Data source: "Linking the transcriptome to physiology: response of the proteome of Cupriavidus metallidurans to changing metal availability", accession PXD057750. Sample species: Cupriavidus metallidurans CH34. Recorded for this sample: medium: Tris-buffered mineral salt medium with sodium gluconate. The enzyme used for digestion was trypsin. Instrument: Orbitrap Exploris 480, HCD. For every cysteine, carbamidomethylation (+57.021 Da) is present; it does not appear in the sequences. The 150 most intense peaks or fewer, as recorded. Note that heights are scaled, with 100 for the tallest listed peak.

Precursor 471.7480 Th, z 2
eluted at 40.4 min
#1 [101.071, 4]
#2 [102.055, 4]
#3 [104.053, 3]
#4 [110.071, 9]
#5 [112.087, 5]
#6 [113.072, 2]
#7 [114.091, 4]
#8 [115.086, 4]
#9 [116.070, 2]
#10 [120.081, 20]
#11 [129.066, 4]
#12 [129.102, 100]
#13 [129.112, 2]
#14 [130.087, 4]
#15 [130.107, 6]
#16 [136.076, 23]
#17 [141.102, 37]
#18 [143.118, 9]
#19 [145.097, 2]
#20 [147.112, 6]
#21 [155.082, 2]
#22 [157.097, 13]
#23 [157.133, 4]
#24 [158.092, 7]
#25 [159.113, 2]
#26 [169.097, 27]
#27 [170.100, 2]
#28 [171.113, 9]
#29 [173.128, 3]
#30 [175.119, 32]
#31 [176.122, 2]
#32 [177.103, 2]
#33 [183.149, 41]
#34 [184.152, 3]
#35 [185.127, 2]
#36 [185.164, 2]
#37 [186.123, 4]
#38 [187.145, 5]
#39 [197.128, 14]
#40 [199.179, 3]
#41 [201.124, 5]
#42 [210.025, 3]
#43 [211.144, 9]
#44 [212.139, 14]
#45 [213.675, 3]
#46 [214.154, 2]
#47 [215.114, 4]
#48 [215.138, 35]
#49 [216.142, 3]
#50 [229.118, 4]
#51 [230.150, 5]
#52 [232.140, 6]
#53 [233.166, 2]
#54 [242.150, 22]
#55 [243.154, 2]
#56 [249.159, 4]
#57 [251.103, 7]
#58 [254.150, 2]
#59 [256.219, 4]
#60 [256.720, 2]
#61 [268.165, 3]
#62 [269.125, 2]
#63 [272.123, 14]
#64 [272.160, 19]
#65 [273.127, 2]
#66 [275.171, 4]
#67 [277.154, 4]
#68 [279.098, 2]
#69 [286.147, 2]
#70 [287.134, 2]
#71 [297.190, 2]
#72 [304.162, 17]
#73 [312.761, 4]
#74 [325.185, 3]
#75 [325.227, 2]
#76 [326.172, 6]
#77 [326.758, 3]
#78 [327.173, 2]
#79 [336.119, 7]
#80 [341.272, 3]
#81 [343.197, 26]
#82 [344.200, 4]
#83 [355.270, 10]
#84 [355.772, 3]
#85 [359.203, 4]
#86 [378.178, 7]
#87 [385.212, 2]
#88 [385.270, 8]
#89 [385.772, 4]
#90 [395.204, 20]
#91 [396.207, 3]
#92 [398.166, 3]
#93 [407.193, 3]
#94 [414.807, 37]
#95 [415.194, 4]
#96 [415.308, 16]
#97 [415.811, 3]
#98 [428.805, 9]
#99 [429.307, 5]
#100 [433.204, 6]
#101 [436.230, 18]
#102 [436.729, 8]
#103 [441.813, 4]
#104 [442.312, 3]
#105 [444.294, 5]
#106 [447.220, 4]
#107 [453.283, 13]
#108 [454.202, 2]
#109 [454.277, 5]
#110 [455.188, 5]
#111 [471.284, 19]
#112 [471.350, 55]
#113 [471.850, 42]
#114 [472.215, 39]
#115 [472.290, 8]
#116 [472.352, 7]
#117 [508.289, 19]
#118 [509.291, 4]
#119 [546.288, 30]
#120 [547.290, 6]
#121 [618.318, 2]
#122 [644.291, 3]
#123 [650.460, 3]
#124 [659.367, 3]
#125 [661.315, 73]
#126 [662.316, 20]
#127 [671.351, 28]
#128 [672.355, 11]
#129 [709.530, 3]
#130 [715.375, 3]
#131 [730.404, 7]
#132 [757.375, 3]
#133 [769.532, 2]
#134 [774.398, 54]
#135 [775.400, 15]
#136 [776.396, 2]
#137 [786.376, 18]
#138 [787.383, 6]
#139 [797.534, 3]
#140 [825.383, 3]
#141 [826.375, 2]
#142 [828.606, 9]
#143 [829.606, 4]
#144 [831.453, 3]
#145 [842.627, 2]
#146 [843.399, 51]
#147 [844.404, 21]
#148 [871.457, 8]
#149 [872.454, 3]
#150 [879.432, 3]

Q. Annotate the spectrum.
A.
175.119  y1 +R
304.162  y2 +E
433.204  y3 +E
546.288  y4 +L
661.315  y5 +D
774.398  y6 +I
871.457  y7 +P
436.230  y7++
169.097  b2 +AP
158.092  y1-NH3
287.134  y2-NH3
415.194  y3-H2O
644.291  y5-NH3
757.375  y6-NH3
141.102  a2
326.172  int PID
102.055  Imm-E
112.087  Imm-R-NH3
129.112  Imm-R
170.100  b2 13C
176.122  y1 13C
327.173  int PID 13C
436.729  y7++ 13C
547.290  y4 13C
662.316  y5 13C
775.400  y6 13C
776.396  y6 13C2
872.454  y7 13C

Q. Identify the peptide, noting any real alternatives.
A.
1. APIDLEER: 0.99
Likely also present: VGDYLYGR/2 at m/z 471.74, with b2 157.097, y2 232.140, b3 272.123, y3 395.204, y4 508.289, y5 671.351, y6 786.376, y7 843.399